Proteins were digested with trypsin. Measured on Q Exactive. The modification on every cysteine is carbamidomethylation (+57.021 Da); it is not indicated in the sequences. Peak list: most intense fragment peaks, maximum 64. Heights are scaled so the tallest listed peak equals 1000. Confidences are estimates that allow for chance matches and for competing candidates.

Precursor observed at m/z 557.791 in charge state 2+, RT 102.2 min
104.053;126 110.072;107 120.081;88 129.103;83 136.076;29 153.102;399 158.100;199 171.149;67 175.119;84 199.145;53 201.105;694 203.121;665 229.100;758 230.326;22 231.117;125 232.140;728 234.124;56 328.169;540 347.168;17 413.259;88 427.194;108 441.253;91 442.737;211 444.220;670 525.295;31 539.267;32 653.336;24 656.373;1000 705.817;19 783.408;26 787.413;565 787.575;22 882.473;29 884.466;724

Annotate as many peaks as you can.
{"104.053": "immonium M", "175.119": "y1", "201.105": "internal-PM-CO", "203.121": "a2", "229.100": "internal-PM", "231.117": "b2", "232.140": "y2", "328.169": "b3", "347.168": "y3", "427.194": "y4-NH3", "441.253": "internal-PMVL", "442.737": "y8²⁺", "444.220": "y4", "653.336": "internal-PMVLPD", "656.373": "y6", "787.413": "y7", "884.466": "y8"}

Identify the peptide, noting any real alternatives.
1) MVPMVLPDGR - 0.99

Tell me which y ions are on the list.
y1, y2, y3, y4, y6, y7 and y8.

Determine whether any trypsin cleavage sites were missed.
No, none.